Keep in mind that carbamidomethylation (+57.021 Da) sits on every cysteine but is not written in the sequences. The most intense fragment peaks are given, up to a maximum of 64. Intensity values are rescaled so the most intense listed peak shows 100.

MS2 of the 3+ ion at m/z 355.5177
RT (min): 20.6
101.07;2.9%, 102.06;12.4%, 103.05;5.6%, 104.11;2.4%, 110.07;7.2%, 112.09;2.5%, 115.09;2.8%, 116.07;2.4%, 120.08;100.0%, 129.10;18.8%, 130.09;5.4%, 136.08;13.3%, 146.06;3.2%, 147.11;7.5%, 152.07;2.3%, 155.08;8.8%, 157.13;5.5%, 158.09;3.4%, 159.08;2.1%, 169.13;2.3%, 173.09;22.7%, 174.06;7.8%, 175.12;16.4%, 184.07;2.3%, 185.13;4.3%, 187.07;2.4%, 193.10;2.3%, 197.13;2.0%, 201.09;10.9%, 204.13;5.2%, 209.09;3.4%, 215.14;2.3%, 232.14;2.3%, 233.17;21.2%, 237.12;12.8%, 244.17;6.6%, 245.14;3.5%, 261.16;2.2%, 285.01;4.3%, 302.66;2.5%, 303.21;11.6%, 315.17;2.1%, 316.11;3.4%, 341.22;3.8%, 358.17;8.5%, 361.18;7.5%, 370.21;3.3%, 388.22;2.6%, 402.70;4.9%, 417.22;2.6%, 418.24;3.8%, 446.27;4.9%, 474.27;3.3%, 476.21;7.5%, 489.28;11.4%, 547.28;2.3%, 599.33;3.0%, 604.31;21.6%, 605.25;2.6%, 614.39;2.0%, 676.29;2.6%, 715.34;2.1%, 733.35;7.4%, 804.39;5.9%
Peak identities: y1+ +K at 147.11, y2+ +R at 303.21, y3+ +D at 418.24, y4+ +A at 489.28, y4++ at 245.14, y5+ +D at 604.31, y5++ at 302.66, y6+ +E at 733.35, y7+ +A at 804.39, y7++ at 402.70, b2+ +FI at 261.16, y1-H2O+ at 129.10, y1-NH3+ at 130.09, y6-H2O+ at 715.34, y6-H2O++ at 358.17, a2+ at 233.17, internal IA-CO at 157.13, internal DA-CO at 159.08, internal AE-CO at 173.09, internal IA at 185.13, internal DA at 187.07, internal AE at 201.09, internal AED at 316.11, imm. E at 102.06, imm. R-NH3 at 112.09, imm. F at 120.08
Likeliest peptide: FIAEDADRK
Assignment confidence: 99%
Monoisotopic mass: 1063.5298 Da; Matched intensity: 64%; Backbone bonds with an ion: 7 of 8; Measured neutral mass: 1063.531 Da

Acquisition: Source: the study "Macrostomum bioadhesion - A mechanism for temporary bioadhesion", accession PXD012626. The sample originates from Macrostomum lignano. Protein cleavage by trypsin. For these measurements the instrument was Q Exactive and fragmentation was done by HCD.